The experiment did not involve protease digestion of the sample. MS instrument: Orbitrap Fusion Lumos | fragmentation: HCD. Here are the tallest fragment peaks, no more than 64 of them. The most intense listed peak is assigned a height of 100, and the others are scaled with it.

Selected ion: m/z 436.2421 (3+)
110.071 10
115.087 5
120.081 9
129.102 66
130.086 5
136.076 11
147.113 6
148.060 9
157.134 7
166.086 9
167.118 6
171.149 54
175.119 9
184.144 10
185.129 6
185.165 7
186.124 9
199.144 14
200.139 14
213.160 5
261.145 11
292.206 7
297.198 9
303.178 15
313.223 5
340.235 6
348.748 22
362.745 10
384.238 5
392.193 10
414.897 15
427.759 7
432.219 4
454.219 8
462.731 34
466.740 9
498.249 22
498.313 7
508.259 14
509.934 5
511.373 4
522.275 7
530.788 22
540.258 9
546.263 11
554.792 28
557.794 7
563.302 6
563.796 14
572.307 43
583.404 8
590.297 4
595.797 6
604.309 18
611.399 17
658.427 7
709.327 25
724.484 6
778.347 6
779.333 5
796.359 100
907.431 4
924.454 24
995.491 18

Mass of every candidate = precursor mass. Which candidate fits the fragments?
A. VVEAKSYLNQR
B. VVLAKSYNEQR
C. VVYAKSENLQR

Candidate B, VVLAKSYNEQR.

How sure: confident, 99%
Fragment matches:
- y6, 796.359
- a2, 171.149
- y7²⁺, 462.731
- y9²⁺, 554.792
- y5, 709.327
- y7, 924.454
- y8²⁺, 498.249
- y8, 995.491
- y2, 303.178
- AK internal, 200.139
- b2, 199.144
- y4, 546.263
- immonium Y, 136.076
- y1, 175.119
- y7-NH3²⁺, 454.219
- b10-H2O²⁺, 557.794
- VL-CO internal, 185.165
- LA-CO internal, 157.134
- y6-H2O, 778.347
- LA internal, 185.129
- VL internal, 213.160
- LAK internal, 313.223
- y6-NH3, 779.333
- y3, 432.219
- y7-NH3, 907.431